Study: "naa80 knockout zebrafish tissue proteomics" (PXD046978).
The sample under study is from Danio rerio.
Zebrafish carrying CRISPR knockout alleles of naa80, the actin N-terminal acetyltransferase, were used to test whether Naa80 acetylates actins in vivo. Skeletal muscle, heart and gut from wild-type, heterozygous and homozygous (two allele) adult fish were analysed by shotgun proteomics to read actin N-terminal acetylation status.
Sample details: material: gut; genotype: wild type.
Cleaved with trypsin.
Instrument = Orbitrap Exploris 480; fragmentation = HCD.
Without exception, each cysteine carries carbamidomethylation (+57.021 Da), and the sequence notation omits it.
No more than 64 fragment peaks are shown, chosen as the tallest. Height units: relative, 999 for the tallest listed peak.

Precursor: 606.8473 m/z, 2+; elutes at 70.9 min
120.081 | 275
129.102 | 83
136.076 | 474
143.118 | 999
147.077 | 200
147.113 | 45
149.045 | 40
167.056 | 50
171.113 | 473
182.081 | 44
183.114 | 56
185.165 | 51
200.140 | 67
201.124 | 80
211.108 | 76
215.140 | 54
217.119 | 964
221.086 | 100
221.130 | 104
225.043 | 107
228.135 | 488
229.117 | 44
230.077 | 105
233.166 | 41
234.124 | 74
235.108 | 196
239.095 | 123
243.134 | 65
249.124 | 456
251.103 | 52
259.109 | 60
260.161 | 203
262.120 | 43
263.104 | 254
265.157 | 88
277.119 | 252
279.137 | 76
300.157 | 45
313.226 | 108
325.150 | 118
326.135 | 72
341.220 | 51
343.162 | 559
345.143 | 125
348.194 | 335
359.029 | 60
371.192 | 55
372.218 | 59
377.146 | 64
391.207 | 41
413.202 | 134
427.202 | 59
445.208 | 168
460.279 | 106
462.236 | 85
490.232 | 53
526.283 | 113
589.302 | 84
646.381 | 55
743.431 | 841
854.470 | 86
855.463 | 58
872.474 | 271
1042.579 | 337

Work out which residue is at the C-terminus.
K, that is, lysine.

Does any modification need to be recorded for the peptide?
No, nothing to report.

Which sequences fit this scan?
AVGLEPSVELAK
Confidence: secure, 99%

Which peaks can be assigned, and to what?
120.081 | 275 ?
129.102 | 83 y1-H2O
136.076 | 474 ?
143.118 | 999 a2
147.077 | 200 ?
147.113 | 45 y1
149.045 | 40 ?
167.056 | 50 ?
171.113 | 473 b2
182.081 | 44 ?
183.114 | 56 ?
185.165 | 51 ?
200.140 | 67 a3
201.124 | 80 y2-NH3
211.108 | 76 ?
215.140 | 54 ?
217.119 | 964 ?
221.086 | 100 ?
221.130 | 104 ?
225.043 | 107 ?
228.135 | 488 b3
229.117 | 44 ?
230.077 | 105 ?
233.166 | 41 ?
234.124 | 74 ?
235.108 | 196 ?
239.095 | 123 ?
243.134 | 65 ?
249.124 | 456 ?
251.103 | 52 ?
259.109 | 60 ?
260.161 | 203 ?
262.120 | 43 ?
263.104 | 254 ?
265.157 | 88 ?
277.119 | 252 ?
279.137 | 76 ?
300.157 | 45 int. GLE
313.226 | 108 y3-H2O
325.150 | 118 ?
326.135 | 72 ?
341.220 | 51 b4
343.162 | 559 ?
345.143 | 125 ?
348.194 | 335 ?
359.029 | 60 ?
371.192 | 55 ?
372.218 | 59 y7^2
377.146 | 64 ?
391.207 | 41 ?
413.202 | 134 int. EPSV
427.202 | 59 ?
445.208 | 168 ?
460.279 | 106 y4
462.236 | 85 ?
490.232 | 53 ?
526.283 | 113 ?
589.302 | 84 ?
646.381 | 55 y6
743.431 | 841 y7
854.470 | 86 y8-H2O
855.463 | 58 ?
872.474 | 271 y8
1042.579 | 337 y10

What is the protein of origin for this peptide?
Apoptosis-inducing factor 1, mitochondrial (aifm1, A0A8M2BCB6), residues 534 to 545.